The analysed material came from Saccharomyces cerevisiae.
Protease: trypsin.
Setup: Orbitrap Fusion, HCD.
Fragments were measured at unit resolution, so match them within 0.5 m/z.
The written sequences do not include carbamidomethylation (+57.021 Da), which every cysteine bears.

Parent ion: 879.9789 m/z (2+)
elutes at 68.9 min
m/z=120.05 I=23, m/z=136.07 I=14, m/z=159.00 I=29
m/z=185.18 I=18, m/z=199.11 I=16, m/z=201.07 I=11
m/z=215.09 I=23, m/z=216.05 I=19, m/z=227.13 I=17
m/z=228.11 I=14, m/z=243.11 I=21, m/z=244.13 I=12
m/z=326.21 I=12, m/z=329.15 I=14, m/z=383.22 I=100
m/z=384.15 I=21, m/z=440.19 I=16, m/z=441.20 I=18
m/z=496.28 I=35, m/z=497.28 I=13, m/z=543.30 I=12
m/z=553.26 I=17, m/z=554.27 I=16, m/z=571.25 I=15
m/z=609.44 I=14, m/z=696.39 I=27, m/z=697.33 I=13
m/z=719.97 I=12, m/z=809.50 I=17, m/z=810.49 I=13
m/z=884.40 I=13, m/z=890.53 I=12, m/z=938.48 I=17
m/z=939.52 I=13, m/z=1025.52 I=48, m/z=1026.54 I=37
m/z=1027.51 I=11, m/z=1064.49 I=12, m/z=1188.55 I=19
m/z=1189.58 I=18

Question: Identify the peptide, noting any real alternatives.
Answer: ELTNLYSELSLIPTR[Label:13C(6)15N(4)] 0.99

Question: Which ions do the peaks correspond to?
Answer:
imm. Y	136.07
y1	185.18
a2	215.09
b2	243.11
b3-H2O	326.21
y3	383.22
y3 isotope	384.15
b4-H2O	440.19
b4-NH3	441.20
y4	496.28
y4 isotope	497.28
a5	543.30
b5-H2O	553.26
b5	571.25
y5	609.44
y6	696.39
y6 isotope	697.33
y7	809.50
y8	938.48
y8 isotope	939.52
y9	1025.52
y9 isotope	1026.54
y10	1188.55

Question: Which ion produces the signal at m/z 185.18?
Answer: m/z 185.18 is assigned as y1, that is, the last residue (R), charge 1+.

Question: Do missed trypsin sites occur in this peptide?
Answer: It has none.